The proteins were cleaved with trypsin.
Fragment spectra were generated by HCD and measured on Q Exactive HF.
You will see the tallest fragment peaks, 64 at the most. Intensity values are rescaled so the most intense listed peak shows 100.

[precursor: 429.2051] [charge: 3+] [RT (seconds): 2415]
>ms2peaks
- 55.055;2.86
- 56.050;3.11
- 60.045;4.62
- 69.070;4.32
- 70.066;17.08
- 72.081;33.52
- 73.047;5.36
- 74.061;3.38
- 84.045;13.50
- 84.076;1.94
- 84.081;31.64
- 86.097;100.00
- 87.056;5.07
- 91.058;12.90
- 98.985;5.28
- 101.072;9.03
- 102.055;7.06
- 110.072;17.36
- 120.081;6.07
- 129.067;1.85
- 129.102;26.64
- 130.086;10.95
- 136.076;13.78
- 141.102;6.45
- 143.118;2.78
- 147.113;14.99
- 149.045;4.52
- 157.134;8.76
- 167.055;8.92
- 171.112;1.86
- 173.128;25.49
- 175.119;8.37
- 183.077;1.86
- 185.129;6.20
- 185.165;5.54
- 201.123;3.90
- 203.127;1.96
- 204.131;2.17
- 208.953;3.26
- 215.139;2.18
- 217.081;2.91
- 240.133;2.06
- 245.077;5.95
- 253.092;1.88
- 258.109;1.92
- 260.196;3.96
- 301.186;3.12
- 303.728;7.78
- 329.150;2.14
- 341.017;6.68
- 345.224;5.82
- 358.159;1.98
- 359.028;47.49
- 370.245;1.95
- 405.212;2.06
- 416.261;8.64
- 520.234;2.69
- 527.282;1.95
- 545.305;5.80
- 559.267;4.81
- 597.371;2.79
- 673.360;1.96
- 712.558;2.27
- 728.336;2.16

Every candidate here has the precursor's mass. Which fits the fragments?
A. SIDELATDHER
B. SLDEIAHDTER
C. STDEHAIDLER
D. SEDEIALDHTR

Answer: B
Ion matches (b and y): 4 for A, 6 for B, 1 for C and 2 for D.

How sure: 99%
Fragment annotation:
mz,ion
60.045,a1
74.061,T immonium
84.045,E-18 immonium
86.097,L/I immonium
102.055,E immonium
110.072,H immonium
173.128,a2
175.119,y1
201.123,b2
329.150,y5^2
358.159,int LDE
405.212,y3
520.234,y4
728.336,y6